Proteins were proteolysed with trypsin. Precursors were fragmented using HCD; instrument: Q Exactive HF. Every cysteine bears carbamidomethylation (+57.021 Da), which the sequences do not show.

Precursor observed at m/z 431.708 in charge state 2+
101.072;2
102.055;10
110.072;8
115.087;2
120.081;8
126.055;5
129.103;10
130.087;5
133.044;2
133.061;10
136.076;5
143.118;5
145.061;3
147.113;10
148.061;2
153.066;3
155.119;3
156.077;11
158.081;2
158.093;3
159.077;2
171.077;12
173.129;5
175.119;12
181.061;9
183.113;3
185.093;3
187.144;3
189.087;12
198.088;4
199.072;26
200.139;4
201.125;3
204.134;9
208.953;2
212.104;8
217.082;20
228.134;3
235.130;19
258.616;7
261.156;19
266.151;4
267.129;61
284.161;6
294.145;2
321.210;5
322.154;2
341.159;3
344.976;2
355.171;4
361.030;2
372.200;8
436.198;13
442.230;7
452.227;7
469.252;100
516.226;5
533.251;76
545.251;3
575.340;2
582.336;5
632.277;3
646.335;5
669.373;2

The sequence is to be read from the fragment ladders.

Neutral precursor mass: 861.401 Da, from m/z 431.708 at charge 2+.

Series: y; read from: C-terminus; start: water plus a proton (19.018):
y1 175.119: +156.101 = R
y2 322.154: +147.035 = M(+15.99)
y3 436.198: +114.044 = N
y4 533.251: +97.053 = P
y5 646.335: +113.084 = L/I
From the last y ion to the whole peptide (MH+): 216.07 = tentatively D + T, or E + S, order unknown

Sequence with mass gaps: <216.07>LPNM(ox)R. I and L are not distinguished.

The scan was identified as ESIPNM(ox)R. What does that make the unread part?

216.07 Da is ES, whose residues add up to 216.075.
Calculated mass 861.401 Da; observed 861.401 Da.

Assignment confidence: 0.99
Explained peaks: a1 102.06; y1-NH3 158.09; int SI-CO 173.13; y1 175.12; int SI-H2O 183.11; a2 189.09; b2-H2O 199.07; int SI 201.13; int PN 212.10; b2 217.08; y4-CH4SO 2+ 235.13; y4-NH3 2+ 258.62; y4 2+ 267.13; y2 322.15; y3-CH4SO 372.20; y3 436.20; y4-CH4SO 469.25; y4-NH3 516.23; y4 533.25; y5-CH4SO 582.34; y5 646.34; y6-CH4SO 669.37